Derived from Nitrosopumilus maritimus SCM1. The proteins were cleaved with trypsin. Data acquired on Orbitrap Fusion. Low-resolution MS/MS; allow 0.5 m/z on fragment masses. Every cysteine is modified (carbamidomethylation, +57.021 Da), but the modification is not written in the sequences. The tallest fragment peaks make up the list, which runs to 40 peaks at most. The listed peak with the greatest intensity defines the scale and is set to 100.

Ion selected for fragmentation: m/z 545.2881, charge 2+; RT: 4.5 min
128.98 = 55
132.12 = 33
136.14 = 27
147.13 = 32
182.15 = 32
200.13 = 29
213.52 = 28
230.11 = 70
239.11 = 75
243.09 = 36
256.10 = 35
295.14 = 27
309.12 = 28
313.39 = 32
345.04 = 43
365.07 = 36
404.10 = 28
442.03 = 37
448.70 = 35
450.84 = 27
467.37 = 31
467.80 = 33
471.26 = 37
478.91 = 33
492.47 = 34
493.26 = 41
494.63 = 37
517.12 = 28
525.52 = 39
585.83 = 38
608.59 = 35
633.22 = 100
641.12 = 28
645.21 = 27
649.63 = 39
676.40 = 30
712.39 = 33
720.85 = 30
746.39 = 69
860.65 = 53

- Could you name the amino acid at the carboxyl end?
  Arginine [R].

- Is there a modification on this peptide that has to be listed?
  No, there is none to report.

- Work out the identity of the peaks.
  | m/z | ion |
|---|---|
| 404.10 | y3 +QTR |
| 633.22 | y5 +TQ |
| 746.39 | y6 +I |
| 860.65 | y7 +N |
| 230.11 | b2 +TQ |

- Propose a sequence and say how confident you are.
  TQNITQQTR
Confidence: 0.99